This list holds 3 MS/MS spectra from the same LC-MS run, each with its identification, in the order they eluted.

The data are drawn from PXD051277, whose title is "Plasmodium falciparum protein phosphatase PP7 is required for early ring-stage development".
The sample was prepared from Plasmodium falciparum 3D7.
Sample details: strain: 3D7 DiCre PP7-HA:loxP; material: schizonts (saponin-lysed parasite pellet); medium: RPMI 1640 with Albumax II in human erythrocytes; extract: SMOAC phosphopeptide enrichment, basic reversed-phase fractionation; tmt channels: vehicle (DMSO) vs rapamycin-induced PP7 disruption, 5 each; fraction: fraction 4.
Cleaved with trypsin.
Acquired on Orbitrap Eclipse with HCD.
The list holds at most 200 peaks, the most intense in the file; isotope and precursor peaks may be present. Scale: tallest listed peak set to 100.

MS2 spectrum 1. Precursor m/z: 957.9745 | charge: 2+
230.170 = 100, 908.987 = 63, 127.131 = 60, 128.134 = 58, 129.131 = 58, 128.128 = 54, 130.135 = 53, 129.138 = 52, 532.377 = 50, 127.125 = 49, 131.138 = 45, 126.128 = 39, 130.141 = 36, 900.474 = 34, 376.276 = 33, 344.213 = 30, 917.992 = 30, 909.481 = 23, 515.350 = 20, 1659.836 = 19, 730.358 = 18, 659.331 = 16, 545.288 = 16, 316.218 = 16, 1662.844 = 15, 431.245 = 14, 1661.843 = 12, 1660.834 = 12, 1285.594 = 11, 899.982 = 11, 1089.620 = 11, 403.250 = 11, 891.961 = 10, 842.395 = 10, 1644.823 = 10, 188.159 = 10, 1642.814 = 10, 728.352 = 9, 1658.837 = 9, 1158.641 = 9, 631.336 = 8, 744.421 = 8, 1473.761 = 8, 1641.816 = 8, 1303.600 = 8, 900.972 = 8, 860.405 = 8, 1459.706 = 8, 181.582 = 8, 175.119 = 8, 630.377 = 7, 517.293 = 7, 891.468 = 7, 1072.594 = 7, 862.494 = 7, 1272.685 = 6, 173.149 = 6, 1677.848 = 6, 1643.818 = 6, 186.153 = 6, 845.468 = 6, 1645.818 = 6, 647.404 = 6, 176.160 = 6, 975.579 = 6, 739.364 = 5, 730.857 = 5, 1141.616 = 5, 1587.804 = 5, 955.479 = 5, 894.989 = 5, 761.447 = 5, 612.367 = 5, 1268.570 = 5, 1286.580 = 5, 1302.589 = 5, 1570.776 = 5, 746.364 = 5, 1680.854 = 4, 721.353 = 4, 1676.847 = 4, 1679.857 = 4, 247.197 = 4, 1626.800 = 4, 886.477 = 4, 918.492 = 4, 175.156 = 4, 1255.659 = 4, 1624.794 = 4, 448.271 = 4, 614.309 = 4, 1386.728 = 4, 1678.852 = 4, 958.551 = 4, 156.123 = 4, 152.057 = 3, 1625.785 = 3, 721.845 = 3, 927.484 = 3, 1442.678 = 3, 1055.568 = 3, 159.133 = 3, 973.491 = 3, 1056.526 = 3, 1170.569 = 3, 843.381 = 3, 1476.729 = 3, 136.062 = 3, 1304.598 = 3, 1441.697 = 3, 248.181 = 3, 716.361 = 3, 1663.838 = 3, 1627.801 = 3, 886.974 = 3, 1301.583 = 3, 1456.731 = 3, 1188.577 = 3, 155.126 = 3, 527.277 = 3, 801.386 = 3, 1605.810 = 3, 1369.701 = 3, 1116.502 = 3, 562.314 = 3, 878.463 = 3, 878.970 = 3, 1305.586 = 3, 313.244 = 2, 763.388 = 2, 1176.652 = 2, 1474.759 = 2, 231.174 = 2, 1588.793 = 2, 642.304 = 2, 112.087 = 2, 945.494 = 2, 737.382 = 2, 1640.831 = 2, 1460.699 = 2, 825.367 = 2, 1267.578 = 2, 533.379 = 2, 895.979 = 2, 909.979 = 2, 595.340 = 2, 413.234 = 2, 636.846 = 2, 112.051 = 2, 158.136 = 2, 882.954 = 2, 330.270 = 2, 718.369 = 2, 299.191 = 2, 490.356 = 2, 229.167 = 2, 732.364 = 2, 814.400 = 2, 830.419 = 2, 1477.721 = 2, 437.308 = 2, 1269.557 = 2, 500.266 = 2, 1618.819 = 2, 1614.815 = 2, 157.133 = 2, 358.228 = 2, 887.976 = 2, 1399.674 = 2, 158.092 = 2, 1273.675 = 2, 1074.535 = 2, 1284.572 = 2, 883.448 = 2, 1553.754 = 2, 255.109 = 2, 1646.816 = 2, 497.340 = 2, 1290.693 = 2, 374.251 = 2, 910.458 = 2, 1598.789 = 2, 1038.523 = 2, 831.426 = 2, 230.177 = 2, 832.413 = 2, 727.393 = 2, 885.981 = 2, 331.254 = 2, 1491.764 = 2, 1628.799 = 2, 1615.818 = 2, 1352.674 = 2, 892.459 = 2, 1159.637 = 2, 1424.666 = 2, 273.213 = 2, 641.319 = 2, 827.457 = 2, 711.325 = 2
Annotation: 112.087 -> imm. R-17 | 126.128 -> tag reporter | 127.125 -> tag reporter | 127.131 -> tag reporter | 128.128 -> tag reporter | 128.134 -> tag reporter | 129.131 -> tag reporter | 129.138 -> tag reporter | 130.135 -> tag reporter | 130.141 -> tag reporter | 131.138 -> tag reporter | 230.170 -> tag ion | 231.174 -> tag ion 13C | 316.218 -> a1 | 344.213 -> b1 | 376.276 -> y1 | 403.250 -> a2 | 413.234 -> b2-18 | 431.245 -> b2 | 515.350 -> y2-17 | 517.293 -> a3 | 527.277 -> b3-18 | 532.377 -> y2 | 533.379 -> y2 13C | 545.288 -> b3 | 630.377 -> y3-17 | 631.336 -> a4 | 636.846 -> y9-98^2 | 641.319 -> b4-18 | 642.304 -> b4-17 | 647.404 -> y3 | 659.331 -> b4 | 721.353 -> b11-98^2 | 728.352 -> b5-98 | 737.382 -> y11-98^2 | 744.421 -> y4-17 | 761.447 -> y4 | 842.395 -> b6-98 | 845.468 -> y5-17 | 862.494 -> y5 | 908.987 -> precursor-98^2 | 909.481 -> precursor-98^2 13C | 909.979 -> precursor-98^2 13C2 | 955.479 -> b7-98 | 975.579 -> y6 | 1056.526 -> b8-98 | 1072.594 -> y7-17 | 1089.620 -> y7 | 1158.641 -> y8-98 | 1159.637 -> y8-98 13C | 1170.569 -> b9-98 | 1272.685 -> y9-98 | 1285.594 -> b10-98 | 1386.728 -> y10-98 | 1441.697 -> b11-98 | 1473.761 -> y11-98 | 1474.759 -> y11-98 13C
Candidate: [+229.1629]-NSNNS[+79.9663]NLTNDRK[+229.1629]
Confidence: confident, 99%

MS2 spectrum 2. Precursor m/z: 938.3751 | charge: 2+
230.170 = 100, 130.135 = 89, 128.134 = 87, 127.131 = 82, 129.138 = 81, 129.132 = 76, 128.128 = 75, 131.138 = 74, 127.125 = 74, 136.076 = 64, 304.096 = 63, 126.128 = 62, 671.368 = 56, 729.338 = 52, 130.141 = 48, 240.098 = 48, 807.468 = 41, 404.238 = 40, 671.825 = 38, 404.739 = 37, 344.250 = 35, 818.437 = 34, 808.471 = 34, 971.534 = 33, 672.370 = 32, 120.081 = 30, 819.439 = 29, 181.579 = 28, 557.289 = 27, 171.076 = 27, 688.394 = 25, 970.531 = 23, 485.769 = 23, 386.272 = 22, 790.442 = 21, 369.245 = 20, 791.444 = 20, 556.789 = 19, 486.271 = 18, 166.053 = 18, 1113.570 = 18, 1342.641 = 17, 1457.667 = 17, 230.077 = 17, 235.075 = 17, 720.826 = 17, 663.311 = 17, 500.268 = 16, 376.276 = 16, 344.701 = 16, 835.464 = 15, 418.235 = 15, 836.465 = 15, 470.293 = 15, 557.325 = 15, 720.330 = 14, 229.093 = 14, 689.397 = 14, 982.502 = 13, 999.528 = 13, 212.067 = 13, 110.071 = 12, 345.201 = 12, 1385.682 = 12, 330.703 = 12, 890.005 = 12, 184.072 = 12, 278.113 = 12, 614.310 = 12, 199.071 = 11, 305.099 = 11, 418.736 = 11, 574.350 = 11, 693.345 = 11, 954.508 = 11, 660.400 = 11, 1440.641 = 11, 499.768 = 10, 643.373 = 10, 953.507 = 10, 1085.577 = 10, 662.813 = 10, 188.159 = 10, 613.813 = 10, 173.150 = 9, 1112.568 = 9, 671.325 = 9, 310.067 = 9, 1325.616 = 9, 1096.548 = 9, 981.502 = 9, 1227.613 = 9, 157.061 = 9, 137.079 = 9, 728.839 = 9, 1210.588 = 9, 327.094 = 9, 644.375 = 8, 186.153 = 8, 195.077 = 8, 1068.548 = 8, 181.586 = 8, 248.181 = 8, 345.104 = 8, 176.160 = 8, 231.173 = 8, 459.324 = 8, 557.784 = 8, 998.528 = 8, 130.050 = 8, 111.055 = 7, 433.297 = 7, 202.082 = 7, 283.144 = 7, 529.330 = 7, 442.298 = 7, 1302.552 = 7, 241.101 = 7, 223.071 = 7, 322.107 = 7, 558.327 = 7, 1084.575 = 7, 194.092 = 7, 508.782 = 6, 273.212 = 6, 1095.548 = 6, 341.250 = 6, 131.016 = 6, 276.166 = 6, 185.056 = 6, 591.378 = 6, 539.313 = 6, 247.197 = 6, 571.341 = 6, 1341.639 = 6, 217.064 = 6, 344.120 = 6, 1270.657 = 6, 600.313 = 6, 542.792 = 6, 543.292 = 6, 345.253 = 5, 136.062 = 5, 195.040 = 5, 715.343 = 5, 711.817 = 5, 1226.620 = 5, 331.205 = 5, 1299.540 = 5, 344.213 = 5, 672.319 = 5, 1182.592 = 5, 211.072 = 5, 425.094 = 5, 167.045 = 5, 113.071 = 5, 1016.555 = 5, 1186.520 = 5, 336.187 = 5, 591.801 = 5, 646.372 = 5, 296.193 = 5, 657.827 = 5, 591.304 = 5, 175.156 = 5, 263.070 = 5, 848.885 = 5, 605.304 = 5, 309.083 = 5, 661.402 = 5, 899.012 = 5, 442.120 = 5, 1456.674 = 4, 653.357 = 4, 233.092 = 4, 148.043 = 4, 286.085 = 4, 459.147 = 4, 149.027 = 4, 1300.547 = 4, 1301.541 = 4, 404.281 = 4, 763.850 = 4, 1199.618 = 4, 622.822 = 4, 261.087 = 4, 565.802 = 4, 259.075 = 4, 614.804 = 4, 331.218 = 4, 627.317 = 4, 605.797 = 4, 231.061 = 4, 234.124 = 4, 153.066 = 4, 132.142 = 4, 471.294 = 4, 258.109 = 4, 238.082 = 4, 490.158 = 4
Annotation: 120.081 -> imm. F | 126.128 -> tag reporter | 127.125 -> tag reporter | 127.131 -> tag reporter | 128.128 -> tag reporter | 128.134 -> tag reporter | 129.132 -> tag reporter | 129.138 -> tag reporter | 130.135 -> tag reporter | 130.141 -> tag reporter | 131.138 -> tag reporter | 132.142 -> tag reporter 13C | 136.076 -> imm. Y | 137.079 -> imm. Y 13C | 148.043 -> y1-18 | 166.053 -> y1 | 230.170 -> tag ion | 231.173 -> tag ion 13C | 235.075 -> y2-98 | 322.107 -> y3-98 | 344.120 -> int(NND) | 345.104 -> int(NDD) | 386.272 -> b1 | 459.147 -> int(NNDD) | 459.324 -> a2 | 470.293 -> b2-17 | 471.294 -> b2-17 13C | 499.768 -> b6^2 | 556.789 -> b7^2 | 557.325 -> b3-17 | 558.327 -> b3-17 13C | 574.350 -> b3 | 613.813 -> b8^2 | 614.310 -> b8^2 13C | 660.400 -> a4 | 661.402 -> a4 13C | 662.813 -> b9-17^2 | 671.325 -> b9^2 | 671.368 -> b4-17 | 672.370 -> b4-17 13C | 688.394 -> b4 | 689.397 -> b4 13C | 720.330 -> b10-17^2 | 720.826 -> b10-17^2 13C | 728.839 -> b10^2 | 807.468 -> a5 | 808.471 -> a5 13C | 818.437 -> b5-17 | 819.439 -> b5-17 13C | 835.464 -> b5 | 836.465 -> b5 13C | 970.531 -> a6 | 981.502 -> b6-17 | 998.528 -> b6 | 1084.575 -> a7 | 1095.548 -> b7-17 | 1112.568 -> b7 | 1226.620 -> b8 | 1341.639 -> b9 | 1456.674 -> b10
Candidate: [+229.1629]-RTSNFYNNDDSS[+79.9663]M[+15.9949]
Confidence: probable, 90%
Could also be: [+229.1629]-RTSNFYNNDDS[+79.9663]SM[+15.9949], unlikely, 5%
Same sequence; the site is what is uncertain.

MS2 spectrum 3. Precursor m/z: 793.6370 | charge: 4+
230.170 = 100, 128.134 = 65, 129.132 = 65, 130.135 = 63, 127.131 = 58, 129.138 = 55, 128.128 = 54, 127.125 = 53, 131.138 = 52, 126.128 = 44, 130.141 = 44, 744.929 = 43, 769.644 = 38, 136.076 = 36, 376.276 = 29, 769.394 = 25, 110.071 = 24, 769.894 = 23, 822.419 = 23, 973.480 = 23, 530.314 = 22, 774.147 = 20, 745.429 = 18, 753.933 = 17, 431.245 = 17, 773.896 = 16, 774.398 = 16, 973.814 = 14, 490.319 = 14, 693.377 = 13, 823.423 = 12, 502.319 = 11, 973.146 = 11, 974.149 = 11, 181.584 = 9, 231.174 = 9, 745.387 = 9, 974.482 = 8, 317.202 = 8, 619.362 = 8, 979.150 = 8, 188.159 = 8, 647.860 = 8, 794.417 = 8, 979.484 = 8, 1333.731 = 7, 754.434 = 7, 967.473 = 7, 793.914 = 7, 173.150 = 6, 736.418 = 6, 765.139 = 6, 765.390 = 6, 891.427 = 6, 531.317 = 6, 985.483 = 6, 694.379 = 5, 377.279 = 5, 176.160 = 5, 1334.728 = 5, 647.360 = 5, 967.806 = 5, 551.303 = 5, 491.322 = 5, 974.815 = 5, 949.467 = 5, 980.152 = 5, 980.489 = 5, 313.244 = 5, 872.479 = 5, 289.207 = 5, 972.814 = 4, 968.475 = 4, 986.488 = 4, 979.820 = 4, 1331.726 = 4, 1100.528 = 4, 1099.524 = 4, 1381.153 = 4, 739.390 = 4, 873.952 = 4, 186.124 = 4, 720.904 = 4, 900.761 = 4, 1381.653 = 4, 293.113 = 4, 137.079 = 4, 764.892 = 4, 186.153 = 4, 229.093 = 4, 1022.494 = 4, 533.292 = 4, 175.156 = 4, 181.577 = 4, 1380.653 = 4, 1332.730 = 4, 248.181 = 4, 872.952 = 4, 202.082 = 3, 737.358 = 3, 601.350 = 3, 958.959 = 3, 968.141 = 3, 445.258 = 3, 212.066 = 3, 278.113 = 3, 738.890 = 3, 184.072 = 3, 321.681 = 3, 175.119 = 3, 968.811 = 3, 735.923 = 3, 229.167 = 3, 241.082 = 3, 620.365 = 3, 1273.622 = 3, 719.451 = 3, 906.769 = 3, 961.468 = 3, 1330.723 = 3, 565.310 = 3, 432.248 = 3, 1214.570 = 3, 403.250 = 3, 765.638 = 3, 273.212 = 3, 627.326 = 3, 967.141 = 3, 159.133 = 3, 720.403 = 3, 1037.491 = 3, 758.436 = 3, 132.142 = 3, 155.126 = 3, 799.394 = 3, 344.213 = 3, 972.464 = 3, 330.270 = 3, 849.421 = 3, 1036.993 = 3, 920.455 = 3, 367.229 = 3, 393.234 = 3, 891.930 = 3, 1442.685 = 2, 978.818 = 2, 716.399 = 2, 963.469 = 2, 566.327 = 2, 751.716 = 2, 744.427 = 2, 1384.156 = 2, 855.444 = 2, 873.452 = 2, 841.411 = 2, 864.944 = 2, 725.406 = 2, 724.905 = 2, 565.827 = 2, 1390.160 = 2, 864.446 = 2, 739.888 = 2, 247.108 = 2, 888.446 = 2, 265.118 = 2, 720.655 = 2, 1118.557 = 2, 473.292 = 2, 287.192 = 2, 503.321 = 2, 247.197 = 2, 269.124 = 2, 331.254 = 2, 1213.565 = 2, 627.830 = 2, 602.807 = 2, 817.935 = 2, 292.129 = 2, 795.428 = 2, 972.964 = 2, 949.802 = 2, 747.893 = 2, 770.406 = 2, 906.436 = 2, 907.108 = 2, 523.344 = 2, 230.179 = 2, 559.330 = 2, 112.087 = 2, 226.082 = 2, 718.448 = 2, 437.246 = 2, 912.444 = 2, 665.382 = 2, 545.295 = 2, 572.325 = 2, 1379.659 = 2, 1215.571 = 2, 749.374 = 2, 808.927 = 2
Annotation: 112.087 -> imm. R-17 | 126.128 -> tag reporter | 127.125 -> tag reporter | 127.131 -> tag reporter | 128.128 -> tag reporter | 128.134 -> tag reporter | 129.132 -> tag reporter | 129.138 -> tag reporter | 130.135 -> tag reporter | 130.141 -> tag reporter | 131.138 -> tag reporter | 132.142 -> tag reporter 13C | 136.076 -> imm. Y | 137.079 -> imm. Y 13C | 230.170 -> tag ion | 231.174 -> tag ion 13C | 289.207 -> a1 | 317.202 -> b1 | 376.276 -> y1 | 377.279 -> y1 13C | 403.250 -> a2 | 431.245 -> b2 | 432.248 -> b2 13C | 445.258 -> y5^2 | 473.292 -> y2-17 | 490.319 -> y2 | 491.322 -> y2 13C | 502.319 -> a3 | 503.321 -> a3 13C | 530.314 -> b3 | 531.317 -> b3 13C | 565.827 -> y7^2 | 566.327 -> y7^2 13C | 601.350 -> y3-18 | 619.362 -> y3 | 620.365 -> y3 13C | 647.360 -> y8^2 | 647.860 -> y8^2 13C | 665.382 -> a4 | 693.377 -> b4 | 694.379 -> b4 13C | 738.890 -> y10-98^2 | 739.390 -> y10-98^2 13C | 739.888 -> y10-98^2 13C2 | 758.436 -> y4-17 | 799.394 -> b11^2 | 822.419 -> b5 | 823.423 -> b5 13C | 872.479 -> y5-17 | 967.473 -> b6-18 | 968.475 -> b6-18 13C | 972.464 -> b14-98^2 | 972.964 -> b14-98^2 13C | 985.483 -> b6 | 986.488 -> b6 13C | 1099.524 -> b7 | 1100.528 -> b7 13C | 1213.565 -> b8 | 1214.570 -> b8 13C | 1215.571 -> b8 13C2
Candidate: [+229.1629]-SNVYEYNNVERNS[+79.9663]YQINRENK[+229.1629]
Confidence: confident, 99%